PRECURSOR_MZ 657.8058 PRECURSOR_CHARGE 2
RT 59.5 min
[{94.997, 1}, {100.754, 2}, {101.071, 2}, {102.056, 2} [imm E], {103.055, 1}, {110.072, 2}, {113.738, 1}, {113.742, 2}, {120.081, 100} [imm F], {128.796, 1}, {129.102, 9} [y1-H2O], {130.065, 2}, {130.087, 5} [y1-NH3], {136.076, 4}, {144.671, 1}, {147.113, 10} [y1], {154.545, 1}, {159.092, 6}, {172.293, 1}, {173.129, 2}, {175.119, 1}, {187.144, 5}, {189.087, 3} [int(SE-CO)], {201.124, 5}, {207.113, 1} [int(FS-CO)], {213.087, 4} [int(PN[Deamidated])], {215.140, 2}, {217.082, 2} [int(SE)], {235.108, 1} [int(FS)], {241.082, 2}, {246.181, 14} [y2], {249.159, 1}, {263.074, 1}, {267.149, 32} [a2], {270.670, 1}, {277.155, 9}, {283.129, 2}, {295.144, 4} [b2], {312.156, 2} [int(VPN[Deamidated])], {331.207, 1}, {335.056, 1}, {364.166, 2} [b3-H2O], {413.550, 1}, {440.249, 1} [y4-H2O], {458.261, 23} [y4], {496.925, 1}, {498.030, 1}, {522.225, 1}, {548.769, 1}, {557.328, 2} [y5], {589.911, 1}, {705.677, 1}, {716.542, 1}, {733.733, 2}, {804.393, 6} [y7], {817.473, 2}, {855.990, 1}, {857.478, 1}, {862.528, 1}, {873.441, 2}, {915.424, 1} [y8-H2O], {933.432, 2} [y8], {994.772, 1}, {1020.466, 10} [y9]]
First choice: FFSESC[Carbamidomethyl]VPN[Deamidated]VK [confident]
PTMs: carbamidomethylation on C6 and deamidation on N9; Theoretical neutral mass: 1313.5962 Da; Precursor error: +0.7 ppm; Explained intensity: 75%; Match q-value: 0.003; Observed mass: 1313.597 Da

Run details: The protein sample was treated with trypsin for digestion. Run on Q Exactive.